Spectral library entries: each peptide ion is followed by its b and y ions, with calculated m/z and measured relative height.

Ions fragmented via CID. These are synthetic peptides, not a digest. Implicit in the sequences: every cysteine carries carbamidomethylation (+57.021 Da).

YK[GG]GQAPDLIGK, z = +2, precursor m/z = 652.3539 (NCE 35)
204.134 : 0.070 = y2; 317.218 : 0.050 = y3; 406.208 : 0.250 = b2; 430.302 : 0.090 = y4; 463.230 : 0.050 = b3; 545.329 : 0.010 = y5
570.822 : 0.130 = y10++; 591.289 : 0.090 = b4; 642.382 : 0.290 = y6; 662.326 : 0.090 = b5; 713.419 : 0.210 = y7; 841.478 : 0.050 = y8
874.405 : 0.070 = b7; 898.499 : 1.000 = y9; 987.489 : 0.080 = b8; 1100.573 : 0.260 = b9; 1157.595 : 0.030 = b10

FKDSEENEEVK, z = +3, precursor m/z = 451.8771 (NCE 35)
147.113 : 0.179 = y1; 239.618 : 0.024 = b4++; 246.181 : 0.500 = y2; 252.637 : 0.024 = y4++; 276.171 : 0.214 = b2; 304.140 : 0.476 = b5++
309.658 : 0.238 = y5++; 368.661 : 0.893 = b6++; 374.180 : 0.322 = y6++; 375.224 : 0.357 = y3; 391.198 : 0.083 = b3; 425.682 : 0.393 = b7++
438.701 : 0.143 = y7++; 478.230 : 0.262 = b4; 482.217 : 0.083 = y8++; 490.204 : 0.274 = b8++; 504.266 : 0.571 = y4; 539.730 : 0.214 = y9++
554.725 : 0.333 = b9++; 603.778 : 0.476 = y10++; 607.272 : 0.333 = b5; 618.309 : 1.000 = y5; 736.315 : 0.202 = b6; 747.352 : 0.322 = y6
850.358 : 0.036 = b7; 876.395 : 0.012 = y7; 963.427 : 0.024 = y8; 1108.443 : 0.024 = b9

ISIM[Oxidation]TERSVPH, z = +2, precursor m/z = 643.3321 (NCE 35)
253.130 : 0.390 = y2; 461.243 : 0.010 = b4; 467.737 : 0.010 = b8++; 486.732 : 0.030 = y8++; 543.274 : 0.100 = y9++; 565.797 : 0.030 = b10++
586.790 : 0.070 = y10++; 595.331 : 0.050 = y5; 724.374 : 0.020 = y6; 825.421 : 0.050 = y7; 847.434 : 0.020 = b7; 934.466 : 0.030 = b8
972.457 : 0.030 = y8; 1033.535 : 1.000 = b9

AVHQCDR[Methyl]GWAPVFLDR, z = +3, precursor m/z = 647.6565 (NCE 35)
290.146 : 0.086 = y2; 308.172 : 0.086 = b3; 356.148 : 0.029 = b6++; 373.713 : 0.143 = y6++; 409.232 : 0.029 = y7++; 436.230 : 0.057 = b4
441.206 : 0.057 = b7++; 469.717 : 0.057 = b8++; 530.782 : 0.029 = y9++; 550.298 : 0.143 = y4; 562.756 : 0.229 = b9++; 596.261 : 0.029 = b5
598.275 : 0.628 = b10++; 615.841 : 0.400 = y10++; 673.354 : 0.086 = y11++; 696.336 : 0.057 = b12++; 711.288 : 0.057 = b6; 746.420 : 0.514 = y6
753.370 : 0.400 = y12++; 769.870 : 0.057 = b13++; 817.457 : 1.000 = y7; 826.412 : 0.057 = b14++; 883.925 : 0.200 = b15++; 885.928 : 0.571 = y14++
938.426 : 0.029 = b8; 1060.557 : 0.029 = y9; 1124.505 : 0.029 = b9; 1195.542 : 0.114 = b10

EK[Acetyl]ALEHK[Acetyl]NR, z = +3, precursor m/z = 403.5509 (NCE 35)
289.162 : 0.010 = y2; 298.667 : 0.060 = y4++; 300.155 : 0.020 = b2; 363.188 : 0.260 = y5++; 419.730 : 1.000 = y6++; 455.249 : 0.940 = y7++
459.267 : 0.020 = y3

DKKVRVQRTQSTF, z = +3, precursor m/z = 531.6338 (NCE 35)
166.086 : 0.022 = y1; 244.129 : 0.022 = b2; 471.293 : 0.054 = b4; 482.225 : 0.011 = y4; 505.815 : 0.011 = b8++; 561.804 : 0.022 = y9++
611.339 : 0.183 = y10++; 620.368 : 0.011 = b10++; 663.884 : 0.011 = b11++; 675.386 : 1.000 = y11++; 714.408 : 0.065 = b12++

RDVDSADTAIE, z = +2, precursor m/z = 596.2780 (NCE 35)
261.145 : 0.090 = y2; 332.182 : 0.010 = y3; 430.691 : 0.020 = b8++; 433.229 : 0.020 = y4; 466.209 : 0.390 = b9++; 486.231 : 0.010 = b4
522.751 : 1.000 = b10++; 548.256 : 0.020 = y5; 573.263 : 0.020 = b5; 644.300 : 0.020 = b6; 759.327 : 0.030 = b7; 860.374 : 0.040 = b8
931.412 : 0.530 = b9; 1044.496 : 0.190 = b10

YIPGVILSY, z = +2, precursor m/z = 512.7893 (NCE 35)
182.081 : 0.130 = y1; 269.113 : 0.110 = y2; 277.155 : 0.070 = b2; 374.207 : 0.020 = b3; 382.197 : 0.220 = y3; 431.229 : 0.070 = b4
495.281 : 1.000 = y4; 530.297 : 0.750 = b5; 643.381 : 0.340 = b6; 748.424 : 0.100 = y7; 756.465 : 0.140 = b7; 843.497 : 0.120 = b8

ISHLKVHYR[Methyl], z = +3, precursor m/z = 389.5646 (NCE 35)
189.135 : 0.031 = y1; 201.123 : 0.094 = b2; 245.132 : 0.078 = y3++; 294.666 : 0.062 = y4++; 338.182 : 0.062 = b3; 339.719 : 0.031 = b6++
352.198 : 0.875 = y2; 358.714 : 0.062 = y5++; 408.248 : 0.031 = b7++; 415.256 : 0.328 = y6++; 451.266 : 0.016 = b4; 483.785 : 0.859 = y7++
489.257 : 0.094 = y3; 527.301 : 1.000 = y8++; 579.361 : 0.016 = b5; 588.325 : 0.062 = y4; 716.420 : 0.062 = y5; 829.504 : 0.016 = y6

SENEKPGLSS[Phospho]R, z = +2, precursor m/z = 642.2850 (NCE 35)
217.082 : 0.040 = b2; 294.635 : 0.010 = b5++; 331.125 : 0.150 = b3; 342.117 : 0.030 = y2; 343.161 : 0.010 = b6++; 348.657 : 0.020 = y6++
371.672 : 0.060 = b7++; 412.705 : 0.020 = y7++; 428.214 : 0.030 = b8++; 429.149 : 0.050 = y3; 460.167 : 0.520 = b4; 471.730 : 0.030 = b9++
477.226 : 0.030 = y8++; 534.248 : 0.290 = y9++; 542.233 : 0.060 = y4; 555.229 : 0.070 = b10++; 588.262 : 0.310 = b5; 598.769 : 0.730 = y10++
599.255 : 0.360 = y5; 696.308 : 1.000 = y6; 742.337 : 0.020 = b7; 824.403 : 0.110 = y7; 855.421 : 0.110 = b8; 942.453 : 0.030 = b9
953.445 : 0.030 = y8; 1067.488 : 0.010 = y9; 1109.451 : 0.030 = b10

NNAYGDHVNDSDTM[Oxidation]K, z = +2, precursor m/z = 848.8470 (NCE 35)
300.130 : 0.333 = b3; 395.196 : 0.222 = y3; 597.255 : 0.333 = y5; 617.754 : 0.222 = y11++; 651.753 : 0.111 = b12++; 702.277 : 0.556 = b13++
712.282 : 0.333 = y6; 734.804 : 0.333 = y13++; 772.301 : 0.444 = b7; 791.826 : 1.000 = y14++; 826.325 : 1.000 = y7; 871.369 : 0.333 = b8
925.393 : 0.333 = y8; 985.412 : 0.222 = b9; 1062.452 : 0.333 = y9; 1100.439 : 0.889 = b10; 1177.479 : 0.222 = y10; 1187.471 : 0.222 = b11
1234.500 : 0.222 = y11; 1302.498 : 0.444 = b12; 1397.564 : 0.222 = y12